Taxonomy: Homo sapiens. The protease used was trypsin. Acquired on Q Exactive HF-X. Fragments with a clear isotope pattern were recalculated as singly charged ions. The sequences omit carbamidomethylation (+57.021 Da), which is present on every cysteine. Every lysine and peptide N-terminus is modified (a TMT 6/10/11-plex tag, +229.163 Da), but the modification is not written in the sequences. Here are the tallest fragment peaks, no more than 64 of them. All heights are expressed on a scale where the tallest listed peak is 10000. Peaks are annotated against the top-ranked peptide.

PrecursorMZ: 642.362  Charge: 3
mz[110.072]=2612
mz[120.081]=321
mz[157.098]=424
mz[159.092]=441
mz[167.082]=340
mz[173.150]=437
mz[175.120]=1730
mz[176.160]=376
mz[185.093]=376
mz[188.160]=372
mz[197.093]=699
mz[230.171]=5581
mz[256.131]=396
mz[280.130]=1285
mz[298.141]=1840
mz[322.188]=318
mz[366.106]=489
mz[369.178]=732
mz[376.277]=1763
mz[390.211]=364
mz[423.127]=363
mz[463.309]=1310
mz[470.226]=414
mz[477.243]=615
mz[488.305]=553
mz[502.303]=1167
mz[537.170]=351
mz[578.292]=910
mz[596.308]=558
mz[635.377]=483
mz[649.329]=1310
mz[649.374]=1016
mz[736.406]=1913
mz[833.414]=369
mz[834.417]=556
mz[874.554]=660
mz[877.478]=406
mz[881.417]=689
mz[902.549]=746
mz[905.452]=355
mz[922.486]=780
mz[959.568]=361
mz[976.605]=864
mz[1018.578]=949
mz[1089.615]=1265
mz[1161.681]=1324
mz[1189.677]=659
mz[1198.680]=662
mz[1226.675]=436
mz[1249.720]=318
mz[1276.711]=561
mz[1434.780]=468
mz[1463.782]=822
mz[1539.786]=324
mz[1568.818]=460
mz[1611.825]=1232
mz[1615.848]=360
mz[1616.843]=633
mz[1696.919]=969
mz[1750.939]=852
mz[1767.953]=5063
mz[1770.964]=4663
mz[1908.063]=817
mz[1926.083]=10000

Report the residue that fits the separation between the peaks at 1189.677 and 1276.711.
The residue matching the gap of 87.034 is serine (S), residue mass 87.032.

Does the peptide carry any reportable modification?
The answer is no.

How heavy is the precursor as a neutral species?
Taking the proton mass 1.00728 off the m/z and then multiplying by 3 gives 1924.064 Da.

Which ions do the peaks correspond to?
376.277 is y1, 463.309 is y2, 649.374 is y4, 736.406 is y5, 922.486 is y6, 902.549 is b5, 502.303 is b6++, 1189.677 is b7, 1276.711 is b8, 905.452 is y6-NH3, 874.554 is a5, 1161.681 is a7, 159.092 is immonium W, 230.171 is cleaved tag

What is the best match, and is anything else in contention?
1. GGKNSTWSGESK (0.99)

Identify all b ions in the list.
b5, b6, b7 and b8.

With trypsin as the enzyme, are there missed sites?
1, C-terminal to K3.